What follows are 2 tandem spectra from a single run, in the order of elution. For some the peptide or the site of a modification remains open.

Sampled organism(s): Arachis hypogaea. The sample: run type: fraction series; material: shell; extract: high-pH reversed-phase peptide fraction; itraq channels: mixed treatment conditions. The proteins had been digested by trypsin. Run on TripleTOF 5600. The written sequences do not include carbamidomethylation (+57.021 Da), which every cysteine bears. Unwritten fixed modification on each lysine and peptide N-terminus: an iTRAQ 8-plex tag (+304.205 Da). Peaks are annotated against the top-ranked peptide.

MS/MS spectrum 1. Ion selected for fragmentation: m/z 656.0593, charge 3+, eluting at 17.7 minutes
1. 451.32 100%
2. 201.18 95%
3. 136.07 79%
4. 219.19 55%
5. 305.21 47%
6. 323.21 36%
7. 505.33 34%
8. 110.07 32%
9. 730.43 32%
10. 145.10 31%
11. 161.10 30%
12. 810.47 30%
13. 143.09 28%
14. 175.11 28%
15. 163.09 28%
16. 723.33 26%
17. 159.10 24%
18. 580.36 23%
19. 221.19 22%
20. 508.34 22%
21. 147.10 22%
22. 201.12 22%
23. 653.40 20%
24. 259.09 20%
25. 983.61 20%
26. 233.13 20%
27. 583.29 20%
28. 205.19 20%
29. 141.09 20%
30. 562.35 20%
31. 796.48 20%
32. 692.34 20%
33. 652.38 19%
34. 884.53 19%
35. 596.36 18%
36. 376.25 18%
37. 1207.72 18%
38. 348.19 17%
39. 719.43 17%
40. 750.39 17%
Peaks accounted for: none made
Candidate: none found

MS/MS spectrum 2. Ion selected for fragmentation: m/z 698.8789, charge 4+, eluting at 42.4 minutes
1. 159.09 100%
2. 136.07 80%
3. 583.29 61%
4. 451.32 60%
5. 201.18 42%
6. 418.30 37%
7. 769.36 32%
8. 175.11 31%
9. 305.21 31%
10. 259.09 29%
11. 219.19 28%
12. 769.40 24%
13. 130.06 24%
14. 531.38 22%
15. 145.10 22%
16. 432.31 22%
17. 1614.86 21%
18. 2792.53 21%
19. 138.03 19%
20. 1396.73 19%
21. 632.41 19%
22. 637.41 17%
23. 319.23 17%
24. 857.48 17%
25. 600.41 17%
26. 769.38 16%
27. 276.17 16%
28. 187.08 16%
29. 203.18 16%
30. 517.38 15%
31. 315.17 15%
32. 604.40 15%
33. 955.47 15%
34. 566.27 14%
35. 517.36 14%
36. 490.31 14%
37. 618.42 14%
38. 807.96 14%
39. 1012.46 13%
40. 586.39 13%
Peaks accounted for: none made
Candidate: no peptide assigned